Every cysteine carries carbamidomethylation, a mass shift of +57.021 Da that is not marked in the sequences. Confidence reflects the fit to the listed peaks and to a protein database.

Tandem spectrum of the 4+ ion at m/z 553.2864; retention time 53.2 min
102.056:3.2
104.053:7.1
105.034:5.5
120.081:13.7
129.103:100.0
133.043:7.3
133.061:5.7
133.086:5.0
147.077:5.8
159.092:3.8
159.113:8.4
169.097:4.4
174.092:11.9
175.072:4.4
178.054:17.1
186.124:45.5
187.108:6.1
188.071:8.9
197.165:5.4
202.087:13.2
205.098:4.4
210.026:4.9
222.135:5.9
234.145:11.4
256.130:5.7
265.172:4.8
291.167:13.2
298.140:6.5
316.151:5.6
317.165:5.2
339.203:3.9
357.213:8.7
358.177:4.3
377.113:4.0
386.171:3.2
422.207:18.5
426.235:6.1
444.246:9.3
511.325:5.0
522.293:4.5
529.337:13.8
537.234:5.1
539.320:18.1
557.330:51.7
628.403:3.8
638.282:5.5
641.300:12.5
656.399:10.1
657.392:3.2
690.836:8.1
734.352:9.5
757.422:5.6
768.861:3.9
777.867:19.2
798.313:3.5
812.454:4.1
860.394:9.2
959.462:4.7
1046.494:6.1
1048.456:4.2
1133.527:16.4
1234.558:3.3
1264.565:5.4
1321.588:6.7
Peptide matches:
  KLDSIVSSVVREVCTDMGKS [0.99]
Molecular formula: C91H160N26O33S2
Mass error: +3.7 ppm
Intensity explained: 44%
Bond coverage: 13 of 19
Observed mass: 2209.116 Da
Order not shown by the fragments: K1-D3, V10-V13, K19-S20
Interpreted peaks: y2 234.145; y3 291.167; y4 422.207; y5 537.234; y6 638.282; y7 798.313; y11^2 641.300; y12^2 690.836; y13^2 734.352; y14^2 777.867; b3 357.213; b4 444.246; b5 557.330; b6 656.399; y11-17 1264.565; y14-18^2 768.861; b3-18 339.203; b4-18 426.235; b5-18 539.320; b8-18 812.454; a5 529.337; a6 628.403; internal-LDS-18 298.140; internal-LDS 316.151; internal-MGK 317.165; internal-CTD 377.113; Imm-E 102.056; Imm-M 104.053; Imm-C(cam) 133.043

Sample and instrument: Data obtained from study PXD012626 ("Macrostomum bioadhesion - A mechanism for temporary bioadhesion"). Biological source: Macrostomum lignano. The sample: strain: DV1; material: tail tissue; extract: deglycosylated. Protein cleavage by Lys-N. Setup: Q Exactive, HCD.